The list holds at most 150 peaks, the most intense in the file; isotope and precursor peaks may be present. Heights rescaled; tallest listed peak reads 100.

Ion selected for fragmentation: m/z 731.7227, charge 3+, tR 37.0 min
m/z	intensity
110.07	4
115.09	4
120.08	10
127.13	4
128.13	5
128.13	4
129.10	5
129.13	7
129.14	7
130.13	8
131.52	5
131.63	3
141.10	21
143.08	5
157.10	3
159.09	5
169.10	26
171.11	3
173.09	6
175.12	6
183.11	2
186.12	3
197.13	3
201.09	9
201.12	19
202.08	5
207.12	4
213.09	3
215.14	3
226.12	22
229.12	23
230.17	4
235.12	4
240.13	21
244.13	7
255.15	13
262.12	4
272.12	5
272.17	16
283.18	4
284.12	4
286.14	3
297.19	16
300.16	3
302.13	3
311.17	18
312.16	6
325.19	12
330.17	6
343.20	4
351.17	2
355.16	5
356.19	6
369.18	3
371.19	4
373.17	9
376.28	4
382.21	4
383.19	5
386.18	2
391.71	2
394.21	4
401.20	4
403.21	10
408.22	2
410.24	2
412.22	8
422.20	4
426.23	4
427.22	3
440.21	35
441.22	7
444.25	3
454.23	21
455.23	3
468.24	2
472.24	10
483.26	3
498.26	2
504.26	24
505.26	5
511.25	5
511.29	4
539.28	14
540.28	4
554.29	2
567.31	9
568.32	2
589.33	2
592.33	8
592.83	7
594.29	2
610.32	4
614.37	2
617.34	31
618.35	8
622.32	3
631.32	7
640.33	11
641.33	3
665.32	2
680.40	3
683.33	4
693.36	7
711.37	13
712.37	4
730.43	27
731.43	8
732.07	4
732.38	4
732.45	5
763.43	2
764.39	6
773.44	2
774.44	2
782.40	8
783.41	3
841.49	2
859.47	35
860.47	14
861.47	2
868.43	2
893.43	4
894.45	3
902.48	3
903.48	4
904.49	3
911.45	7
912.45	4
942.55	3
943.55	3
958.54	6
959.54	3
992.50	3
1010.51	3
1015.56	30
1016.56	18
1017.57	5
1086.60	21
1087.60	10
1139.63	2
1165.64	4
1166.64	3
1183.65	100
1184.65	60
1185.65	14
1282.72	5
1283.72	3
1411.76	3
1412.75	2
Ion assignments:
175.12: y1
272.17: y2
403.21: y3
504.26: y4
617.34: y5
859.47: y7
958.54: y8
1015.56: y9
1086.60: y10
1183.65: y11
592.33: y11++
1282.72: y12
1411.76: y13
201.09: b2
302.13: b3
401.20: b4
472.24: b5
640.33: b7
711.37: b8
782.40: b9
911.45: b10
1010.51: b11
255.15: y2-NH3
386.18: y3-NH3
1165.64: y11-H2O
284.12: b3-H2O
383.19: b4-H2O
454.23: b5-H2O
622.32: b7-H2O
693.36: b8-H2O
764.39: b9-H2O
893.43: b10-H2O
992.50: b11-H2O
173.09: a2
444.25: a5
115.09: int AA-CO
129.10: int GV-CO
141.10: int AP-CO
143.08: int AA
157.10: int GV
169.10: int AP
171.11: int VA
183.11: int TV-H2O
197.13: int VP
201.12: int TV
215.14: int IT
226.12: int PAG
229.12: int EV
240.13: int APA
272.12: int AAE
286.14: int GVE
300.16: int AEV
311.17: int APAA
312.16: int ETV-H2O
325.19: int VPAG
330.17: int ETV
371.19: int AAEV
440.21: int PAAAE
539.28: int PAAAEV
567.31: int PAGVEI
127.13: tag reporter
128.13: tag reporter
128.13: tag reporter
129.13: tag reporter
129.14: tag reporter
130.13: tag reporter
441.22: int PAAAE isotope
455.23: b5-H2O isotope
505.26: y4 isotope
540.28: int PAAAEV isotope
568.32: int PAGVEI isotope
592.83: y11++ isotope
618.35: y5 isotope
641.33: b7 isotope
712.37: b8 isotope
783.41: b9 isotope
860.47: y7 isotope
861.47: y7 2nd isotope
894.45: b10-H2O isotope
912.45: b10 isotope
959.54: y8 isotope
1016.56: y9 isotope
1017.57: y9 2nd isotope
1087.60: y10 isotope
1166.64: y11-H2O isotope
1184.65: y11 isotope
1185.65: y11 2nd isotope
1283.72: y12 isotope
1412.75: y13 isotope
Peptide candidates: {"AETVAPAAAEVPAGVEIITMPR": "99%"}
Modified residues: none
Elemental formula: C96H161N25O31S
Precursor mass error: -2.2 ppm
Share of listed intensity explained: 78%
Measured neutral mass: 2192.146 Da
Order taken from the database: A1-E2, P6-A7, E16-I17

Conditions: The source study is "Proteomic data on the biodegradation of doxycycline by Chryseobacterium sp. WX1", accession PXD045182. Biological source: Chryseobacterium sp. P567. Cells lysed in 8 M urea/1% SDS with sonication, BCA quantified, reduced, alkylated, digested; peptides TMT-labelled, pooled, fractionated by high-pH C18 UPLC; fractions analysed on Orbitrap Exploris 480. Experimental condition: strain: WX1; material: cells; time: 24 h; medium: doxycycline degradation medium. Protease for the digest: trypsin. Data were collected with HCD fragmentation on Orbitrap Exploris 480.